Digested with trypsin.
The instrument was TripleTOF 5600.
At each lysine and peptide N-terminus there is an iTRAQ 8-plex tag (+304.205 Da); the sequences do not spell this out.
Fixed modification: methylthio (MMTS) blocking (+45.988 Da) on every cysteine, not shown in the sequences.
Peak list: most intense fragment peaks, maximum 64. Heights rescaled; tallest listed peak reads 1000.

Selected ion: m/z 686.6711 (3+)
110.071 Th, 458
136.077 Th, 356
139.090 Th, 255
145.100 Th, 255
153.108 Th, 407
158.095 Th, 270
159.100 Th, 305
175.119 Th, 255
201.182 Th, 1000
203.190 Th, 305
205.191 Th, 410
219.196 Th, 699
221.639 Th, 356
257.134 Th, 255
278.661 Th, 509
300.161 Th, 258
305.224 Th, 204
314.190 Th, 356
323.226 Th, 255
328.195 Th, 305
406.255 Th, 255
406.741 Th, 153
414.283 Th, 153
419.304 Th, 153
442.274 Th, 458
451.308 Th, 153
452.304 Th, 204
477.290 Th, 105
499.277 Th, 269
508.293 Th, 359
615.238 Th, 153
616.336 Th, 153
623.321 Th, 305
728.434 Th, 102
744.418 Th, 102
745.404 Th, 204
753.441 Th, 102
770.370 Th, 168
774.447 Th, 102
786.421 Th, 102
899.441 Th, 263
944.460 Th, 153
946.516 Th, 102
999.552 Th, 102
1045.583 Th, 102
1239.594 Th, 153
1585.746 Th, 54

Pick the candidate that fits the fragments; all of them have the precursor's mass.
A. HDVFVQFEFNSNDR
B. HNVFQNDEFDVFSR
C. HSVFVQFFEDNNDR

Answer: B

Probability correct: 0.99
Labelled peaks: 278.661 b2^2+, 110.071 immonium H, 442.274 b1, 508.293 y4, 221.639 b1^2+, 328.195 b3^2+, 623.321 y5, 158.095 y1-17, 899.441 y7, 175.119 y1, 770.370 y6, 414.283 a1